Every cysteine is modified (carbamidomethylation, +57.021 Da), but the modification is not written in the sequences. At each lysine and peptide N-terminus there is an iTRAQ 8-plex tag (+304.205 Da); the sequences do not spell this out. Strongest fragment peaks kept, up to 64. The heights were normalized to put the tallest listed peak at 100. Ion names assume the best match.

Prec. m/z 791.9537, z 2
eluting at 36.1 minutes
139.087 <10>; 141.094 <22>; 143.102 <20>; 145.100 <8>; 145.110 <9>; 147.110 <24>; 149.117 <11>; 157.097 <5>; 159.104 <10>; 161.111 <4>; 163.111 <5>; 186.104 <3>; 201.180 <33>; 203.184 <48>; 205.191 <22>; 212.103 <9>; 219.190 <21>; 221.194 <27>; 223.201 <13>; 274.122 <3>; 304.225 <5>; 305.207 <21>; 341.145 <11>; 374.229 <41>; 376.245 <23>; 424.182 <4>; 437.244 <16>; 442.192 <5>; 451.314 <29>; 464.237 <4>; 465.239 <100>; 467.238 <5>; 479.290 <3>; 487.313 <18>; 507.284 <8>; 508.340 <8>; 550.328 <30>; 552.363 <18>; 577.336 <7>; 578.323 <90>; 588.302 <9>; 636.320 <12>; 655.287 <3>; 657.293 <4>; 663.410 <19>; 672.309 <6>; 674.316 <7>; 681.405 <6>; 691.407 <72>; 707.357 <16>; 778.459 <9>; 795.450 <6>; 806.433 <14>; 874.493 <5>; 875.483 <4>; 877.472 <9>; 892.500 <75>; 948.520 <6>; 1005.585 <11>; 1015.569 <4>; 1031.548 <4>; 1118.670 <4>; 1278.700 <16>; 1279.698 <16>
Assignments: 451.31 -> y(1)+ | 552.36 -> y(2)+ | 681.41 -> y(3)+ | 795.45 -> y(4)+ | 892.50 -> y(5)+ | 1005.59 -> y(6)+ | 1118.67 -> y(7)+ | 465.24 -> b(1)+ | 578.32 -> b(2)+ | 691.41 -> b(3)+ | 1031.55 -> b(6)+ | 874.49 -> y(5)-H2O+ | 875.48 -> y(5)-NH3+ | 437.24 -> a(1)+ | 550.33 -> a(2)+ | 663.41 -> a(3)+ | 212.10 -> int. PN | 341.15 -> int. PNE | 442.19 -> int. PNET
Suggested sequence: CIIPNETK (50%); CLIPNETK (50%)
Measured neutral mass: 1581.893 Da

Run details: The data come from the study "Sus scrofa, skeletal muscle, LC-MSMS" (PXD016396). The sample was obtained from Sus scrofa domesticus. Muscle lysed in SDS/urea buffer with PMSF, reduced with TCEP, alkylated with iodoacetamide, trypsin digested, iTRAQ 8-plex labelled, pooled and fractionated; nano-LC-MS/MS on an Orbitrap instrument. Sample conditions: run type: fraction series; strain: Duroc x Landrace x Large White crossbred; material: longissimus dorsi skeletal muscle; multiplexed diets: control (1.31% lysine), lysine deficiency (0.83% lysine), lysine rescue, pooled reference; fraction: 12. Protein cleavage by trypsin. Which instrument and fragmentation? Orbitrap Fusion and HCD.